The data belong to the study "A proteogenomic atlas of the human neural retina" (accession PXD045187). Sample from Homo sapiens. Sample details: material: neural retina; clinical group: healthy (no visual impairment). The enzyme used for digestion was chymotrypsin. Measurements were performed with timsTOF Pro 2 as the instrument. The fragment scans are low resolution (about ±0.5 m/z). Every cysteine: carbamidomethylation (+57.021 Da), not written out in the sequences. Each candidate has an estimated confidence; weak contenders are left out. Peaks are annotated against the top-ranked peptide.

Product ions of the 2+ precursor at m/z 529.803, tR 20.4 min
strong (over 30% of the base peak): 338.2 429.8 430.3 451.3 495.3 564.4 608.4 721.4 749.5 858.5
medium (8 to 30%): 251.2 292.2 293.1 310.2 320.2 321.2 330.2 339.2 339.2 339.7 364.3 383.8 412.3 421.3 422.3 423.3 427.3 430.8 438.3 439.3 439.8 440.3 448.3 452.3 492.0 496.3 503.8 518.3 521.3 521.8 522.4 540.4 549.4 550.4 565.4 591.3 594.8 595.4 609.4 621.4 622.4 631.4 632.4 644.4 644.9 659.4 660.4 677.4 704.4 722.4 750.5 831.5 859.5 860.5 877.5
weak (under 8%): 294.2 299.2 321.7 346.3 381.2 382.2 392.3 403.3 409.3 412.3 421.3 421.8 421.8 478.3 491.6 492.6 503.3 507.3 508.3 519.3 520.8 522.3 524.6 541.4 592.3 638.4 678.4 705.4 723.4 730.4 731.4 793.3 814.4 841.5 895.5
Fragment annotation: 438.3 [y3 +KQY], 495.3 [y4 +G], 608.4 [y5 +L], 721.4 [y6 +L], 858.5 [y7 +H], 429.8 [y7^2], 338.2 [b3 +SIH], 451.3 [b4 +L], 564.4 [b5 +L], 621.4 [b6 +G], 749.5 [b7 +K], 877.5 [b8 +Q], 292.2 [y2-H2O], 421.3 [y3-NH3], 478.3 [y4-NH3], 591.3 [y5-NH3], 704.4 [y6-NH3], 841.5 [y7-NH3], 320.2 [b3-H2O], 310.2 [y2 or a3], 520.8 [parent-H2O^2], 452.3 [b4 iso1], 496.3 [y4 iso1], 592.3 [y5-NH3 iso1], 609.4 [y5 iso1], 622.4 [b6 iso1], 705.4 [y6-NH3 iso1], 722.4 [y6 iso1], 750.5 [b7 iso1]
Possible identities:
1) SIHLLGKQY - 0.99
Modifications: none
Share of listed intensity explained: 49%
Bond coverage: 7 of 8
Protein match: Interphotoreceptor matrix proteoglycan 2 (IMPG2, Q9BZV3)
Location: 246-254